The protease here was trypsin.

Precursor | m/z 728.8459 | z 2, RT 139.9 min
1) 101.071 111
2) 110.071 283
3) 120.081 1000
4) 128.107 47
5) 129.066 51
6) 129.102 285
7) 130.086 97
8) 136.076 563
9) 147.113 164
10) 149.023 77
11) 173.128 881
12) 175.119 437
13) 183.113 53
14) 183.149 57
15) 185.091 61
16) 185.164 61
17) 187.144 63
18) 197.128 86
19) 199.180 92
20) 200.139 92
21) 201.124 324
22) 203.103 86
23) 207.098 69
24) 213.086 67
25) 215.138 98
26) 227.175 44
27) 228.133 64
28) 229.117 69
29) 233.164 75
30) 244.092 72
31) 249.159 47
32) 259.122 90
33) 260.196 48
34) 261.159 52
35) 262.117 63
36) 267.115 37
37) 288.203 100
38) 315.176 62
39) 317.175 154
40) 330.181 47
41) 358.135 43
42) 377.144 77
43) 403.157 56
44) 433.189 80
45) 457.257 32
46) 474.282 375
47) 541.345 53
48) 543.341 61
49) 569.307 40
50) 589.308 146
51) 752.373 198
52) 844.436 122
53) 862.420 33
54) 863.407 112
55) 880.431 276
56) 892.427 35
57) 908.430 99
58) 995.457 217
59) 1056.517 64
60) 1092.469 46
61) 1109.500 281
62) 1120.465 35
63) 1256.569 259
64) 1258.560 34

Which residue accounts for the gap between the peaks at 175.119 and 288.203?
The spacing of 113.084 matches leucine or isoleucine (L/I), whose residue mass is 113.084.

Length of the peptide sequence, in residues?
A total of 11 residues.

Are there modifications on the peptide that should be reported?
No, there is none to report.

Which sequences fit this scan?
SIFNDQYDWIR [very high]

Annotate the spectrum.
- 101.071: immonium Q
- 120.081: immonium F
- 136.076: immonium Y
- 173.128: a2
- 175.119: y1
- 183.113: b2-H2O
- 201.124: b2
- 233.164: IF-CO internal
- 244.092: DQ internal
- 261.159: IF internal
- 262.117: FN internal
- 288.203: y2
- 330.181: b3-H2O
- 358.135: NDQ internal
- 377.144: FND internal
- 457.257: y3-NH3
- 474.282: y3
- 589.308: y4
- 752.373: y5
- 862.420: y6-H2O
- 863.407: y6-NH3
- 880.431: y6
- 995.457: y7
- 1092.469: y8-NH3
- 1109.500: y8
- 1256.569: y9

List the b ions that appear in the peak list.
b2.